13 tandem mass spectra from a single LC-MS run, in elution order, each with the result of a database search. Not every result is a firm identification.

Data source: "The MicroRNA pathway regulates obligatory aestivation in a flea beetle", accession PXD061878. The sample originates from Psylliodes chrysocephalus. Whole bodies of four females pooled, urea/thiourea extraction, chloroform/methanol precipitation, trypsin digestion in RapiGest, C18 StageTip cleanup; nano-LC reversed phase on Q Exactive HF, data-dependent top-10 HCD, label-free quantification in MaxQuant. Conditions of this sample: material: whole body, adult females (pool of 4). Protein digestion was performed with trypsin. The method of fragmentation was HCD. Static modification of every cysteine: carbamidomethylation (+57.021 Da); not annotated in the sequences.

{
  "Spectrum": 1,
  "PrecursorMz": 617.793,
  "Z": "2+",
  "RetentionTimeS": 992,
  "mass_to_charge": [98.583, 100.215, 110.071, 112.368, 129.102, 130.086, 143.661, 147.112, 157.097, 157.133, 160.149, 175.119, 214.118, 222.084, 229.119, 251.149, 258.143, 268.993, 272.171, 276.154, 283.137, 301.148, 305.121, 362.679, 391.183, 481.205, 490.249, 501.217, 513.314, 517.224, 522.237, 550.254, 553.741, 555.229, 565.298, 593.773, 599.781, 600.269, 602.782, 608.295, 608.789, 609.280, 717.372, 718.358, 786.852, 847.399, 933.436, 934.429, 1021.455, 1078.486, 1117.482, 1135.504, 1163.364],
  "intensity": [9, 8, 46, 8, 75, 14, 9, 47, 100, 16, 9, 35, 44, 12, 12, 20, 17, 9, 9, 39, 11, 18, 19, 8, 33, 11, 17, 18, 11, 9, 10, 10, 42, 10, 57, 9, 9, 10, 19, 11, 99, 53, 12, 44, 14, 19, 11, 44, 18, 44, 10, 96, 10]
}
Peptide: VGGSSEVEVN[Deamidated]EK, 0.99
Mods: deamidation on N10; Formula: C50H83N13O23
Explained peaks: 147.112: y1 | 276.154: y2 | 391.183: y3 | 490.249: y4 | 718.358: y6 | 847.399: y7 | 934.429: y8 | 1021.455: y9 | 1078.486: y10 | 1135.504: y11 | 157.097: b2 | 214.118: b3 | 301.148: b4 | 517.224: b6 | 130.086: y1-NH3 | 258.143: y2-H2O | 283.137: b4-H2O | 129.102: a2 | 608.789: precursor-H2O^2 | 609.280: precursor-NH3^2 | 229.119: EV internal

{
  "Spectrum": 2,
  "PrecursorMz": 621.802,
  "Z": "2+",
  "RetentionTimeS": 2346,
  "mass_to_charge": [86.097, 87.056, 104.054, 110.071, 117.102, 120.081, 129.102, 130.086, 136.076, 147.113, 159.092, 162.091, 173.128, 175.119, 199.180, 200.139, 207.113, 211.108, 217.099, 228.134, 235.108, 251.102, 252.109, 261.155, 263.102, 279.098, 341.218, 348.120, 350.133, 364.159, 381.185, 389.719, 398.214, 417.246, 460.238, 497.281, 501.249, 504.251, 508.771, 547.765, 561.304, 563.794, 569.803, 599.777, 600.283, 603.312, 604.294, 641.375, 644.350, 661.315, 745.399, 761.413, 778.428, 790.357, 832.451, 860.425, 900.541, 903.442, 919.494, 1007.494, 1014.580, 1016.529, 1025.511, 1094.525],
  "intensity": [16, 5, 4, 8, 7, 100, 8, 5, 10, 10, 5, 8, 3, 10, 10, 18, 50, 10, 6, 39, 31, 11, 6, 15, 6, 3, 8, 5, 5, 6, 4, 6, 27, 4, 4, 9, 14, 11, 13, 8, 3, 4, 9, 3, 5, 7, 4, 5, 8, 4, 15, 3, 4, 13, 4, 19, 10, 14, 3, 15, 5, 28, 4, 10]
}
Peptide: FSFDTFVHNK as its M+1 isotope, 0.99
Mods: none; Formula: C59H80N14O16
Explained peaks: 147.113: y1 | 261.155: y2 | 398.214: y3 | 497.281: y4 | 644.350: y5 | 745.399: y6 | 860.425: y7 | 1007.494: y8 | 504.251: y8^2 | 1094.525: y9 | 547.765: y9^2 | 235.108: b2 | 129.102: y1-H2O | 130.086: y1-NH3 | 381.185: y3-NH3 | 217.099: b2-H2O | 207.113: a2 | 252.109: HN internal | 263.102: FD internal | 350.133: SFD internal | 87.056: imm. N | 110.071: imm. H | 120.081: imm. F

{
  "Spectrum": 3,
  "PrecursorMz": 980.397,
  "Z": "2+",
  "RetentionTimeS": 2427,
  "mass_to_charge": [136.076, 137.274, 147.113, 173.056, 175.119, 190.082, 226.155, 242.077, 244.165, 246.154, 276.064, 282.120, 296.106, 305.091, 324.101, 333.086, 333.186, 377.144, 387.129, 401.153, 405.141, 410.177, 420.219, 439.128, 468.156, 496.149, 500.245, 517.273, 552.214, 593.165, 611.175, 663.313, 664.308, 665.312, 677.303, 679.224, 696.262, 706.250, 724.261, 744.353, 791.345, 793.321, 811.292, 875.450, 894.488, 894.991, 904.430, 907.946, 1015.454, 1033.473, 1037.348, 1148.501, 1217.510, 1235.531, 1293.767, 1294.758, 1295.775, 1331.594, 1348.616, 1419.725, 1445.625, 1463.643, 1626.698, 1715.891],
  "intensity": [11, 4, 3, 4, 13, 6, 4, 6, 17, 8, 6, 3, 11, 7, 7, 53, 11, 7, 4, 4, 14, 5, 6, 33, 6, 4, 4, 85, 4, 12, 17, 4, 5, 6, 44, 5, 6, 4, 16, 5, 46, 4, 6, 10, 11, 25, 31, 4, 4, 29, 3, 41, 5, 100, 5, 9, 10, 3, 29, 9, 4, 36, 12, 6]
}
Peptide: GDCYDLSDELNCPSSAR as its M+1 isotope, 0.99
Mods: only the fixed ones; Formula: C77H119N23O33S2
Explained peaks: 175.119: y1 | 246.154: y2 | 333.186: y3 | 420.219: y4 | 517.273: y5 | 677.303: y6 | 791.345: y7 | 904.430: y8 | 1033.473: y9 | 1148.501: y10 | 1235.531: y11 | 1348.616: y12 | 1463.643: y13 | 1626.698: y14 | 173.056: b2 | 333.086: b3 | 496.149: b4 | 611.175: b5 | 724.261: b6 | 811.292: b7 | 500.245: y5-NH3 | 1015.454: y9-H2O | 1217.510: y11-H2O | 1331.594: y12-NH3 | 1445.625: y13-H2O | 593.165: b5-H2O | 706.250: b6-H2O | 1037.348: b9-H2O | 305.091: a3 | 468.156: a4 | 696.262: a6 | 276.064: DC internal | 296.106: CY-CO internal | 324.101: CY internal | 439.128: DCY internal | 552.214: CYDL internal | 136.076: imm. Y

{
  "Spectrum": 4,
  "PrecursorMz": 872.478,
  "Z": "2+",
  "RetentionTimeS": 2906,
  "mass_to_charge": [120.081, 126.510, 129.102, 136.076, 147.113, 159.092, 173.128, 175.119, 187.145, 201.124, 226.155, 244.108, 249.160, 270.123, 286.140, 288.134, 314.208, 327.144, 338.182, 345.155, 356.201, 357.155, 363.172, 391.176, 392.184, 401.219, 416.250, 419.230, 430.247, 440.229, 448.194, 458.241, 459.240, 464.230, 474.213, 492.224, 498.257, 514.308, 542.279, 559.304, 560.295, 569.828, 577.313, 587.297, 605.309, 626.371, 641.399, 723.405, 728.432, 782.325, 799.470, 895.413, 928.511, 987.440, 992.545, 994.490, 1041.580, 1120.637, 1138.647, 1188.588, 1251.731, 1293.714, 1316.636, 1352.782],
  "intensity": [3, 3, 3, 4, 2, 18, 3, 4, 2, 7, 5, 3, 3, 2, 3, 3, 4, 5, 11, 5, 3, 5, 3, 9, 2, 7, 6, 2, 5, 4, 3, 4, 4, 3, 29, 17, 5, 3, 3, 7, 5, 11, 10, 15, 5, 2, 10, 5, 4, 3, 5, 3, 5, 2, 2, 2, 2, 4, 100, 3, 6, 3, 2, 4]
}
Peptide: FGWTIPIEASPKPTAK as its M+1 isotope, 0.99
Mods: none; Formula: C83H127N19O22
Explained peaks: 147.113: y1 | 416.250: y4 | 641.399: y6 | 728.432: y7 | 799.470: y8 | 928.511: y9 | 1138.647: y11 | 569.828: y11^2 | 1251.731: y12 | 626.371: y12^2 | 1352.782: y13 | 391.176: b3 | 492.224: b4 | 605.309: b5 | 129.102: y1-H2O | 201.124: y2-NH3 | 1120.637: y11-H2O | 474.213: b4-H2O | 587.297: b5-H2O | 464.230: a4 | 577.313: a5 | 226.155: PK internal | 244.108: GW internal | 270.123: WT-H2O internal | 288.134: WT internal | 327.144: GWT-H2O internal | 345.155: GWT internal | 401.219: WTI internal | 458.241: GWTI internal | 498.257: PIEAS internal | 120.081: imm. F | 159.092: imm. W

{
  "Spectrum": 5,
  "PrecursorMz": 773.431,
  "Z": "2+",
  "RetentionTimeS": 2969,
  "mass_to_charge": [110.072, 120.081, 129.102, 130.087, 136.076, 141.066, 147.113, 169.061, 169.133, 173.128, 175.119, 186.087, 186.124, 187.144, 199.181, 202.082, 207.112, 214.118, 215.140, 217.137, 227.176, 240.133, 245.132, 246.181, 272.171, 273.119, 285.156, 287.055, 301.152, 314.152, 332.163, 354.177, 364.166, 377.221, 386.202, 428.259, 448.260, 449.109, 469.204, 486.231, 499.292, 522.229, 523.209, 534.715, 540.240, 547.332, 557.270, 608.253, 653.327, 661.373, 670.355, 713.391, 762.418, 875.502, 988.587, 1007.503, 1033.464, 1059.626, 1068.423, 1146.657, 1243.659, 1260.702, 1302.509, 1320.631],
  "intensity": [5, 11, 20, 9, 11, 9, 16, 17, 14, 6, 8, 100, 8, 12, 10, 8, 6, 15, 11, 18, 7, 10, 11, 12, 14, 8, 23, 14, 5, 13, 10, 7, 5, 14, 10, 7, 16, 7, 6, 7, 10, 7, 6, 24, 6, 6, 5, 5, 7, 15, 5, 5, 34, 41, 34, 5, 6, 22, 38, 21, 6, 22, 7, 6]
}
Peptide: ANVNSALLTNVAMVK as its M+1 isotope, 0.99
Mods: none; Formula: C66H117N19O21S
Explained peaks: 147.113: y1 | 246.181: y2 | 377.221: y3 | 448.260: y4 | 547.332: y5 | 661.373: y6 | 762.418: y7 | 875.502: y8 | 988.587: y9 | 1059.626: y10 | 1146.657: y11 | 1260.702: y12 | 186.087: b2 | 285.156: b3 | 486.231: b5 | 557.270: b6 | 670.355: b7 | 129.102: y1-H2O | 130.087: y1-NH3 | 169.061: b2-NH3 | 469.204: b5-NH3 | 540.240: b6-NH3 | 653.327: b7-NH3 | 186.124: NV-CO internal | 187.144: LT-CO internal | 199.181: LL-CO internal | 202.082: NS internal | 214.118: NV internal | 215.140: LT internal | 227.176: LL internal | 273.119: NSA internal | 301.152: VNS internal | 386.202: NSAL internal

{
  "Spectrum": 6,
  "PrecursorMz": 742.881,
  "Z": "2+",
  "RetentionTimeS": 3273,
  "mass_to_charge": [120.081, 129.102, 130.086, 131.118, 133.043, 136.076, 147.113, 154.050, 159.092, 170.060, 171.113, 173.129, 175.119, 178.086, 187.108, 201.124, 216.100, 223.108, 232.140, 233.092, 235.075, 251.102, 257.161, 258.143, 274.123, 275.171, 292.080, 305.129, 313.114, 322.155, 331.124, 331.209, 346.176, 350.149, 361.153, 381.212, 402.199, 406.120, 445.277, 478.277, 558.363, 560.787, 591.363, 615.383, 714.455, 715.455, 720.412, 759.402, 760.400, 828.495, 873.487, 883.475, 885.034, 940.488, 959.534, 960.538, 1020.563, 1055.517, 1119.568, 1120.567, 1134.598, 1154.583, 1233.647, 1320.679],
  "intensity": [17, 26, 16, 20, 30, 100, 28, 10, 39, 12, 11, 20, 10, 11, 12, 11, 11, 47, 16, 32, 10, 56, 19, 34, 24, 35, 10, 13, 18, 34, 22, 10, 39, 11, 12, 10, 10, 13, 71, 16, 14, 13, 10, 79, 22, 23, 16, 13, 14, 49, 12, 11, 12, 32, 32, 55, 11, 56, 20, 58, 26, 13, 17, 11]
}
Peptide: unassigned

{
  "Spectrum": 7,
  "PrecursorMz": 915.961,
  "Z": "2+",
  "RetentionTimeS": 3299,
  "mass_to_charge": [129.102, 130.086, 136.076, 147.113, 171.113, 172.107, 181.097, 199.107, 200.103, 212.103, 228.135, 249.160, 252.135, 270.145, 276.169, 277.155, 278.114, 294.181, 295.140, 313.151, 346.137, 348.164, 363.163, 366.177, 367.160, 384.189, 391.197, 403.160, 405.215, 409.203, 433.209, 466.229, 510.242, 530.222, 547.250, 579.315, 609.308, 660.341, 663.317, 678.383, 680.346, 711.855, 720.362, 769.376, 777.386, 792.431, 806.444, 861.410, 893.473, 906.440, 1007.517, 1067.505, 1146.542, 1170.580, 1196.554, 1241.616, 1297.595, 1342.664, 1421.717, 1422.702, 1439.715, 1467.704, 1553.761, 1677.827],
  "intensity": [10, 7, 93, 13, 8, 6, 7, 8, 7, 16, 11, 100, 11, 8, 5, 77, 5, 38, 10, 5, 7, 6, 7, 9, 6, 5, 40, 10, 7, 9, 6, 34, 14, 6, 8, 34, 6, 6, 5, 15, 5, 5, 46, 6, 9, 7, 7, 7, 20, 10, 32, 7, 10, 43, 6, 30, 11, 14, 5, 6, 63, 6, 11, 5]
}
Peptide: YLNPTAYNSQVLGDFK as its M+1 isotope, 0.99
Mods: none; Formula: C84H124N20O26
Explained peaks: 147.113: y1 | 294.181: y2 | 466.229: y4 | 579.315: y5 | 678.383: y6 | 806.444: y7 | 893.473: y8 | 1007.517: y9 | 1170.580: y10 | 1241.616: y11 | 1342.664: y12 | 1439.715: y13 | 720.362: y13^2 | 1553.761: y14 | 777.386: y14^2 | 277.155: b2 | 391.197: b3 | 660.341: b6 | 1421.717: b13 | 129.102: y1-H2O | 130.086: y1-NH3 | 276.169: y2-H2O | 663.317: y12-NH3^2 | 1422.702: y13-NH3 | 711.855: y13-NH3^2 | 249.160: a2 | 171.113: LG internal | 181.097: PT-H2O internal | 199.107: PT internal | 212.103: NP internal | 228.135: LN internal | 252.135: PTA-H2O internal | 270.145: PTA internal | 278.114: YN internal | 295.140: NPT-H2O internal | 313.151: NPT internal | 384.189: NPTA internal | 433.209: PTAY internal | 547.250: PTAYN internal | 136.076: imm. Y

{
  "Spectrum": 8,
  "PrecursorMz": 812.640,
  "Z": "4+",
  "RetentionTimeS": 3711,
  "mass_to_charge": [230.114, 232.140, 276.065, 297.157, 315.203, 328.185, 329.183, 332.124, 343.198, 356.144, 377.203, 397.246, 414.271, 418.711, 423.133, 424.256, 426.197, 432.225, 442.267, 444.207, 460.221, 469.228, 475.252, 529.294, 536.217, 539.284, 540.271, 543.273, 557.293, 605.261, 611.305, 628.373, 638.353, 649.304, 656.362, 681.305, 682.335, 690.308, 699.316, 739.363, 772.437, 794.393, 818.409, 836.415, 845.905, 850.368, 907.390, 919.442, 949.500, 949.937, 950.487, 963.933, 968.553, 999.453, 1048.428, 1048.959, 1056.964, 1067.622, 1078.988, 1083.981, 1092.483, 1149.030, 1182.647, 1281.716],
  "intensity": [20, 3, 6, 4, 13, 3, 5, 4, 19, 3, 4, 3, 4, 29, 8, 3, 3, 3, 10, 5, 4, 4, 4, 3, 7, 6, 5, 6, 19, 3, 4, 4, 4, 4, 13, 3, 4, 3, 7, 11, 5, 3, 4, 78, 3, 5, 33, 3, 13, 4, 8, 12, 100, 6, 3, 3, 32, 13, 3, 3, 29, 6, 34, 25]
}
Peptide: DCFIIYQGHHGDQGANIADAILPGAAYTEK as its M+2 isotope, 0.99
Mods: only the fixed ones; Formula: C143H213N39O46S
Explained peaks: 377.203: y3 | 540.271: y4 | 611.305: y5 | 682.335: y6 | 739.363: y7 | 836.415: y8 | 418.711: y8^2 | 949.500: y9 | 475.252: y9^2 | 276.065: b2 | 423.133: b3 | 536.217: b4 | 649.304: b5 | 850.368: b15^2 | 907.390: b16^2 | 605.261: b16^3 | 963.933: b17^2 | 999.453: b18^2 | 1056.964: b19^2 | 1092.483: b20^2 | 1149.030: b21^2 | 818.409: y8-H2O | 297.157: PGAA internal | 460.221: PGAAY internal

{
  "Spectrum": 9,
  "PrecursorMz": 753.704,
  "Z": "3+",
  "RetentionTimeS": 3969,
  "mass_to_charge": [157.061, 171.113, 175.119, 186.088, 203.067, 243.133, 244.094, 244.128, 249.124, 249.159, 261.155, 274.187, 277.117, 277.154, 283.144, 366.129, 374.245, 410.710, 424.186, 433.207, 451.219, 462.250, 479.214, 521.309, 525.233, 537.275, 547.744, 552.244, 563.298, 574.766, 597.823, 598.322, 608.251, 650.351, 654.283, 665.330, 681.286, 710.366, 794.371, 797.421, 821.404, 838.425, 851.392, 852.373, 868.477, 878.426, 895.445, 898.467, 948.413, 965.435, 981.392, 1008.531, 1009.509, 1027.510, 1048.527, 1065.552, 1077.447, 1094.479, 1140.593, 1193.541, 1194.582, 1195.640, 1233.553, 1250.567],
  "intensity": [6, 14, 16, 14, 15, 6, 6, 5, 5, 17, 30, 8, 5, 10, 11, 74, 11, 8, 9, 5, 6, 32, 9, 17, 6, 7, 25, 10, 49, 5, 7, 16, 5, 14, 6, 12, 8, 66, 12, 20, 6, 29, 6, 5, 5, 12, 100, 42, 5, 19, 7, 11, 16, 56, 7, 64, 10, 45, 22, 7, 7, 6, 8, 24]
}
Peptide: LPYYQEGNEVGLGQFTGMVR as its M+1 isotope, 0.99
Mods: none; Formula: C101H152N26O31S
Explained peaks: 175.119: y1 | 274.187: y2 | 462.250: y4 | 563.298: y5 | 710.366: y6 | 838.425: y7 | 895.445: y8 | 1008.531: y9 | 1065.552: y10 | 537.275: b4 | 665.330: b5 | 794.371: b6 | 851.392: b7 | 965.435: b8 | 1094.479: b9 | 1193.541: b10 | 1250.567: b11 | 821.404: y7-NH3 | 410.710: y7-H2O^2 | 878.426: y8-NH3 | 1048.527: y10-NH3 | 948.413: b8-NH3 | 1077.447: b9-NH3 | 1233.553: b11-NH3 | 171.113: GL internal | 186.088: GQ internal | 244.094: NE internal | 249.124: FT internal | 424.186: PYY internal | 552.244: PYYQ internal | 681.286: PYYQE internal

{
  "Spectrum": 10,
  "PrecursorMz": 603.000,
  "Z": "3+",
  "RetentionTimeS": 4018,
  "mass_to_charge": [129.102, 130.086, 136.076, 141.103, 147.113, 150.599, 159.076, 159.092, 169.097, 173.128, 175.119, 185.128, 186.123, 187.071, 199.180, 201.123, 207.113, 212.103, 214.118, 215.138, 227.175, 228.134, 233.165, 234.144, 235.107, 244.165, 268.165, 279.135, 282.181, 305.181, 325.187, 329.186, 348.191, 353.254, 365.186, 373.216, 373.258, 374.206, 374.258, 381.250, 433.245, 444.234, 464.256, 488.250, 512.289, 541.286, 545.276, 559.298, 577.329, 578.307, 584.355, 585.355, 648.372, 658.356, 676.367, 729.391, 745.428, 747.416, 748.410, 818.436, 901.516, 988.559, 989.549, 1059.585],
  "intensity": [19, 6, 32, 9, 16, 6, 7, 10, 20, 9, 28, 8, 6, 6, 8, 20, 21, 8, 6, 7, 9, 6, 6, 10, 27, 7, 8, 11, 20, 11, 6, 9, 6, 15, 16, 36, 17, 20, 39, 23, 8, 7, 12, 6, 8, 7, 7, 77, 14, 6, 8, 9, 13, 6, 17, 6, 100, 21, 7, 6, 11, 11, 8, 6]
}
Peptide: YALASAVAASGVPALVMSK as its M+1 isotope, 0.99
Mods: none; Formula: C81H136N20O24S
Explained peaks: 147.113: y1 | 234.144: y2 | 365.186: y3 | 464.256: y4 | 577.329: y5 | 648.372: y6 | 745.428: y7 | 373.216: y7^2 | 901.516: y9 | 988.559: y10 | 1059.585: y11 | 235.107: b2 | 348.191: b3 | 676.367: b7 | 818.436: b9 | 129.102: y1-H2O | 130.086: y1-NH3 | 488.250: b5-H2O | 658.356: b7-H2O | 729.391: b8-H2O | 207.113: a2 | 141.103: PA-CO internal | 159.076: AS internal | 169.097: PA internal | 185.128: AL internal | 268.165: VPA internal | 282.181: PAL internal | 325.187: GVPA internal | 381.250: VPAL internal | 512.289: PALVM internal | 136.076: imm. Y

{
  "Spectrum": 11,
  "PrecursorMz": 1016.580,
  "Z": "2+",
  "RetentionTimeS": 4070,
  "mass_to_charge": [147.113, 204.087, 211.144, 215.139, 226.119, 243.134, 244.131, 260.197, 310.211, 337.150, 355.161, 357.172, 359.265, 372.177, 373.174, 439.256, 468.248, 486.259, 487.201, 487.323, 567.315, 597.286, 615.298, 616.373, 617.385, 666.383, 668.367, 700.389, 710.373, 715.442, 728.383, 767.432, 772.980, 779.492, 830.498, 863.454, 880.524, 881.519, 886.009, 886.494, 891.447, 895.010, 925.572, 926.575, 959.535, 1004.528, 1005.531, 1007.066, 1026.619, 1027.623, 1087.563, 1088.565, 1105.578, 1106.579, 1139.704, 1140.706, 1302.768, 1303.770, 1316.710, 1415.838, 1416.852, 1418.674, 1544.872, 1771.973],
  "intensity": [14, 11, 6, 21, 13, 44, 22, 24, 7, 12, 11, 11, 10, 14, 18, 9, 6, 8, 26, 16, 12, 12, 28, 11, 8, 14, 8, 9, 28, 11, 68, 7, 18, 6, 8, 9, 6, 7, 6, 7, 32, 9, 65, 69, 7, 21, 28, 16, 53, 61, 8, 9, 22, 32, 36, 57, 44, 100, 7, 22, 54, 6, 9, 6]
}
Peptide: LEEDKLYLTPIVEQVIK as its M+2 isotope, 0.99
Mods: none; Formula: C94H156N20O29
Explained peaks: 147.113: y1 | 260.197: y2 | 359.265: y3 | 487.323: y4 | 715.442: y6 | 925.572: y8 | 1026.619: y9 | 1139.704: y10 | 1302.768: y11 | 243.134: b2 | 372.177: b3 | 487.201: b4 | 615.298: b5 | 728.383: b6 | 891.447: b7 | 1004.528: b8 | 1105.578: b9 | 597.286: b5-H2O | 710.373: b6-H2O | 1087.563: b9-H2O | 215.139: a2 | 700.389: a6 | 863.454: a7 | 1007.066: precursor-NH3^2 | 211.144: PI internal | 244.131: DK internal | 310.211: PIV internal | 355.161: EDK-H2O internal | 373.174: EDK internal | 439.256: PIVE internal | 486.259: EDKL internal | 567.315: PIVEQ internal | 666.383: PIVEQV internal | 926.575: y8+i | 1005.531: b8+i | 1027.623: y9+i | 1088.565: b9-H2O+i | 1106.579: b9+i | 1140.706: y10+i | 1303.770: y11+i

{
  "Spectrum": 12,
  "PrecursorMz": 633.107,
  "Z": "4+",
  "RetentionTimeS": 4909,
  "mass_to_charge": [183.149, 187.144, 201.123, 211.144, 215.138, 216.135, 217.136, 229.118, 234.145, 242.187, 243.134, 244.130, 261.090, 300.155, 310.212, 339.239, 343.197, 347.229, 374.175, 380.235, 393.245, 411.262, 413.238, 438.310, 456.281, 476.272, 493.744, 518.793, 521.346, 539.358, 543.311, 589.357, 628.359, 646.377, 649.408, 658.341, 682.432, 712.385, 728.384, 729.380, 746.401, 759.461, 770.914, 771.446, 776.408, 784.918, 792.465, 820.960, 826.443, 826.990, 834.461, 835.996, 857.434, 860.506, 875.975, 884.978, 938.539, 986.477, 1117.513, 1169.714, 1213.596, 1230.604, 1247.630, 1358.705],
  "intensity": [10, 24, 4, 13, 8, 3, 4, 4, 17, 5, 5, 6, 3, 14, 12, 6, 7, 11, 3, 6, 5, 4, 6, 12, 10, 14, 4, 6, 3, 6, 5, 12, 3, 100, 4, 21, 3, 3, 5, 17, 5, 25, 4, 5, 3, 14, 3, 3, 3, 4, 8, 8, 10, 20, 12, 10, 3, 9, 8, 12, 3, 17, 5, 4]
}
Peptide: KDVLSDAQEMLKPLVTIGLEISK as its M+2 isotope, 0.99
Mods: none; Formula: C112H195N27O36S
Explained peaks: 234.145: y2 | 347.229: y3 | 476.272: y4 | 589.357: y5 | 646.377: y6 | 759.461: y7 | 380.235: y7^2 | 860.506: y8 | 1169.714: y11 | 649.408: y12^2 | 835.996: y15^2 | 244.130: b2 | 343.197: b3 | 456.281: b4 | 543.311: b5 | 658.341: b6 | 729.380: b7 | 857.434: b8 | 986.477: b9 | 493.744: b9^2 | 1117.513: b10 | 1230.604: b11 | 1358.705: b12 | 728.384: b13^2 | 784.918: b14^2 | 834.461: b15^2 | 884.978: b16^2 | 826.990: y15-H2O^2 | 776.408: b14-NH3^2 | 875.975: b16-H2O^2 | 216.135: a2 | 628.359: precursor-NH3^4 | 183.149: PL-CO internal | 187.144: TI-CO internal | 201.123: LS internal | 211.144: PL internal | 215.138: TI internal | 242.187: LK internal | 243.134: LE internal | 261.090: EM internal | 300.155: GLE internal | 310.212: PLV internal | 339.239: LKP internal | 374.175: EML internal | 411.262: PLVT internal | 413.238: IGLE internal | 438.310: KPLV internal

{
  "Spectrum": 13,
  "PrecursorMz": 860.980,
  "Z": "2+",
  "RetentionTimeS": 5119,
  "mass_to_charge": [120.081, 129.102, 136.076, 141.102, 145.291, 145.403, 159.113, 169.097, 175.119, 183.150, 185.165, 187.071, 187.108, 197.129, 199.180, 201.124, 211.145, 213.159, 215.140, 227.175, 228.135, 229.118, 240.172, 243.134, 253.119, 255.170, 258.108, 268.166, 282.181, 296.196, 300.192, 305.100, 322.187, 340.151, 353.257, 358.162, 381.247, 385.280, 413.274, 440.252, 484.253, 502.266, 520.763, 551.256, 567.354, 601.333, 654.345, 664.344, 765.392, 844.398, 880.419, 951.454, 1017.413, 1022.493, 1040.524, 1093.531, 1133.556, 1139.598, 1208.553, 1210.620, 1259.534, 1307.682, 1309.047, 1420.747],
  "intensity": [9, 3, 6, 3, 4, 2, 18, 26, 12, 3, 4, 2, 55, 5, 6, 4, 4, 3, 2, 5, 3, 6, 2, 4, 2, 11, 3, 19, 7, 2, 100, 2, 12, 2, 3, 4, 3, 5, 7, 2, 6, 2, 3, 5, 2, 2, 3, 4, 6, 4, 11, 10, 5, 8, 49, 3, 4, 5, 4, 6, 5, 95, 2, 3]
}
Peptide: SVLLPAVPVFMYLDR as its M+1 isotope, 0.99
Mods: none; Formula: C82H130N18O20S
Explained peaks: 175.119: y1 | 844.398: y6 | 1040.524: y8 | 520.763: y8^2 | 1139.598: y9 | 1210.620: y10 | 1307.682: y11 | 654.345: y11^2 | 1420.747: y12 | 187.108: b2 | 300.192: b3 | 413.274: b4 | 169.097: b2-H2O | 282.181: b3-H2O | 159.113: a2 | 385.280: a4 | 183.150: LP-CO internal | 185.165: VL-CO internal | 197.129: VP internal | 199.180: LL-CO internal | 201.124: LD-CO internal | 211.145: LP internal | 213.159: VL internal | 227.175: LL internal | 229.118: LD internal | 268.166: PAV internal | 296.196: VPV internal | 381.247: LPAV internal | 120.081: imm. F | 136.076: imm. Y